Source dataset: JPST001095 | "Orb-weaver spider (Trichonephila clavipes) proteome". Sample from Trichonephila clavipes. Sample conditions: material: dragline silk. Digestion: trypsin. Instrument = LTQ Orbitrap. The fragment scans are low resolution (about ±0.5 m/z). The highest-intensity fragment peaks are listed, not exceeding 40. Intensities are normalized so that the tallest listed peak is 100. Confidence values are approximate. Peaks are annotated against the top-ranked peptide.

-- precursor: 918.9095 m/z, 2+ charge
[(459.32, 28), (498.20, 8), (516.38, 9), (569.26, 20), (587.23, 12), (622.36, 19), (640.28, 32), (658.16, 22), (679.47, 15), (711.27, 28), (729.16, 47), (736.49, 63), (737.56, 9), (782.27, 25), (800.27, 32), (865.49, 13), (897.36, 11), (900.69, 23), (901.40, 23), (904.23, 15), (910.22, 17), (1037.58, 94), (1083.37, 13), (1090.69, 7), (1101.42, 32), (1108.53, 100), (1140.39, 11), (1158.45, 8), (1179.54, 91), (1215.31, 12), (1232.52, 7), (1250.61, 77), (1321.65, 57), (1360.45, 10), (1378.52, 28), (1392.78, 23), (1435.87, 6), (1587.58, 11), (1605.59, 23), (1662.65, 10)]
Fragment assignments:
y5+: 459.32
b7-H2O+: 498.20
b7+: 516.38
b8-H2O+: 569.26
b8+: 587.23
y6+: 622.36
b9-H2O+: 640.28
b9+: 658.16
y7+: 679.47
b10-H2O+: 711.27
b10+: 729.16
y8+: 736.49
y8+ isotope: 737.56
b11-H2O+: 782.27
b11+: 800.27
y9+: 865.49
b12-H2O+: 897.36
parent-H2O++: 910.22
y11+: 1037.58
b14-H2O+: 1083.37
y12-H2O+: 1090.69
b14+: 1101.42
y12+: 1108.53
b15-H2O+: 1140.39
b15+: 1158.45
y13+: 1179.54
b16+: 1215.31
y14-H2O+: 1232.52
y14+: 1250.61
y15+: 1321.65
b17-H2O+: 1360.45
b17+: 1378.52
y16+: 1392.78
b18+: 1435.87
b20-H2O+: 1587.58
b20+: 1605.59
b21+: 1662.65
Match: GGDSGAAAAAADGEGGYGGLGR (very high)
Calculated monoisotopic mass: 1835.8034 Da
Mass error: +0.6 ppm
Explained intensity: 94%
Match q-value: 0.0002
Species: Trichonephila clavipes
Measured neutral mass: 1835.804 Da
Residues the ladder does not order: G1-A6, D12-G13, G19-L20